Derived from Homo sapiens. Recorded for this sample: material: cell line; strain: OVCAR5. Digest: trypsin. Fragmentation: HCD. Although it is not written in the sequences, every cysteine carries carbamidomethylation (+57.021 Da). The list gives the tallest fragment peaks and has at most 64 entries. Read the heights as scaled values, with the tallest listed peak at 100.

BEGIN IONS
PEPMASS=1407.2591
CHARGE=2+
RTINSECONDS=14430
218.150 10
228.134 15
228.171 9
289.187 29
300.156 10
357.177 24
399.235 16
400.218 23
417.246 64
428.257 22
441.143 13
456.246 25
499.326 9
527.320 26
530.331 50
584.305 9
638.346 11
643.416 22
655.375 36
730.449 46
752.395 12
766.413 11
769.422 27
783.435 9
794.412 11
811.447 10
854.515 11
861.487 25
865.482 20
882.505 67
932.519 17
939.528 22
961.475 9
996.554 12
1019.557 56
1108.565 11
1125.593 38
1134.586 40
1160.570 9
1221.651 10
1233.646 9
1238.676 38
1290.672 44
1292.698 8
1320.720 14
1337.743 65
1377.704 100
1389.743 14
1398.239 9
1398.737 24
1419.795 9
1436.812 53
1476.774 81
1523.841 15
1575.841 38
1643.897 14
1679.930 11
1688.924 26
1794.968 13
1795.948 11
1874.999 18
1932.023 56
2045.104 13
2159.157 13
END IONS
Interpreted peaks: 218.150 is y2+ +AK; 289.187 is y3+ +A; 417.246 is y4+ +Q; 530.331 is y5+ +I; 643.416 is y6+ +L; 730.449 is y7+ +S; 861.487 is y8+ +M; 932.519 is y9+ +A; 1019.557 is y10+ +S; 1134.586 is y11+ +D; 1233.646 is y12+ +V; 1290.672 is y13+ +G; 1377.704 is y14+ +S; 1476.774 is y15+ +V; 1575.841 is y16+ +V; 1688.924 is y17+ +L; 1874.999 is y19+ +GE; 1932.023 is y20+ +G; 2045.104 is y21+ +L; 2159.157 is y22+ +N; 228.171 is b2+ +VK; 527.320 is b5+ +AEV; 655.375 is b6+ +Q; 769.422 is b7+ +N; 882.505 is b8+ +L; 939.528 is b9+ +G; 996.554 is b10+ +G; 1125.593 is b11+ +E; 1238.676 is b12+ +L; 1337.743 is b13+ +V; 1436.812 is b14+ +V; 1523.841 is b15+ +S; 1679.930 is b17+ +GV; 1794.968 is b18+ +D; 399.235 is y4-H2O+; 400.218 is y4-NH3+; 638.346 is b6-NH3+; 752.395 is b7-NH3+; 865.482 is b8-NH3+; 1108.565 is b11-NH3+; 1221.651 is b12-NH3+; 1320.720 is b13-NH3+; 1419.795 is b14-NH3+; 499.326 is a5+; 854.515 is a8+; 1398.737 is prec-NH3++; 228.134 is int. VQ; 300.156 is int. AEV; 357.177 is int. EVQ
Assignment: VKAEVQNLGGELVVSGVDSAMSLIQAAK (prob. 99%)
Modified residues: none | Theoretical neutral mass: 2812.5004 Da | Precursor error: +1.1 ppm | Bonds covered: 23 of 27 | Precursor neutral mass: 2812.504 Da